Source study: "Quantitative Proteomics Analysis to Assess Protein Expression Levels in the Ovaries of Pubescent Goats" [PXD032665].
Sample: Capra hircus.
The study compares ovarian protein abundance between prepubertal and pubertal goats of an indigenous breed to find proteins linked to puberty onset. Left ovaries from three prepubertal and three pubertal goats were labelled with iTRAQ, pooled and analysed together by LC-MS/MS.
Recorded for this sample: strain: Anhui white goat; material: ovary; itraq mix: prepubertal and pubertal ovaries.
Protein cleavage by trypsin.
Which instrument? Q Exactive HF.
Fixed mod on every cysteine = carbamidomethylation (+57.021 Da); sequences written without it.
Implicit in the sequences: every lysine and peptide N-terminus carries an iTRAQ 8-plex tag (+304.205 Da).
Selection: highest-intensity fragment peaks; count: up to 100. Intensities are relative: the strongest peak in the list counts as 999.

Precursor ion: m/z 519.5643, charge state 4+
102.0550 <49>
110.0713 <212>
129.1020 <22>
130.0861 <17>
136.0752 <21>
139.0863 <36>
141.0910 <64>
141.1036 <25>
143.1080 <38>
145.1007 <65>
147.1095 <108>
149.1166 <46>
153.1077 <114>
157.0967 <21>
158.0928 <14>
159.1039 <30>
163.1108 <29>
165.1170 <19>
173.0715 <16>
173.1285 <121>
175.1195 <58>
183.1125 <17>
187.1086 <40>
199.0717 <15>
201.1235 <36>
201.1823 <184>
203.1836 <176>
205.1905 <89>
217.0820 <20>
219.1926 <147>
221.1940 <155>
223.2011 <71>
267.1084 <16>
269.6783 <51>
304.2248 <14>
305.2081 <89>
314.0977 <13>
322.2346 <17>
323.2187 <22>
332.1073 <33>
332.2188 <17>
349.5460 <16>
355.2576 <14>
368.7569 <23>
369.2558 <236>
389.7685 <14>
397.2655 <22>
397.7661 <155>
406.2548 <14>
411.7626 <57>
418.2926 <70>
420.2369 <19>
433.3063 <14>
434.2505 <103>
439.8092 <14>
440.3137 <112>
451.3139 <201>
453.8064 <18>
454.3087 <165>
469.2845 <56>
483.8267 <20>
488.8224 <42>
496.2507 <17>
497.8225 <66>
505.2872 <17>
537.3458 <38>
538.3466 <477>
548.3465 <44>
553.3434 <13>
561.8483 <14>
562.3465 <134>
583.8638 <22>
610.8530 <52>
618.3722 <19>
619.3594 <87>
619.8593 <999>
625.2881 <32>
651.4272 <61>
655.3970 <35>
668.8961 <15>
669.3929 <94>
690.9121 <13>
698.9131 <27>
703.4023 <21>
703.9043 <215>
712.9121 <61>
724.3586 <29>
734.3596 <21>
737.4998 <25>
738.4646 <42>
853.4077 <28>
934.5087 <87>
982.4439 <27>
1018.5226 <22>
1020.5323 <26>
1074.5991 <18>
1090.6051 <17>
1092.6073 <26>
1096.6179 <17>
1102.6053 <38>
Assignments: 451.3139 [y_1]; 538.3466 [y_2]; 269.6783 [y_2++]; 651.4272 [y_3]; 738.4646 [y_4]; 737.4998 [b_1]; 369.2558 [b_1++]; 397.7661 [b_2++]; 454.3087 [b_3++]; 497.8225 [b_4++]; 562.3465 [b_5++]; 619.8593 [b_6++]; 669.3929 [b_7++]; 712.9121 [b_8++]; 433.3063 [y_1-H2O]; 488.8224 [b_4-H2O++]; 553.3434 [b_5-H2O++]; 610.8530 [b_6-H2O++]; 703.9043 [b_8-H2O++]; 173.1285 [int(LS-CO)]; 183.1125 [int(LS-H2O)]; 199.0717 [int(SE-H2O)]; 201.1235 [int(LS)]; 217.0820 [int(SE)]; 314.0977 [int(SED-H2O)]; 332.1073 [int(SED)]; 102.0550 [immonium E]; 305.2081 [intact tag]
Possible sequences:
1) KGLSEDVSISK | near certain, 99%
Mods: only the fixed ones
Formula: C70[13C]21H159N22[15N]3O28
Calculated mass: 2074.2402 Da
Error: -5.8 ppm
Share of listed intensity explained: 52%
Bond coverage: 10 of 10
Stretches of unproven order: none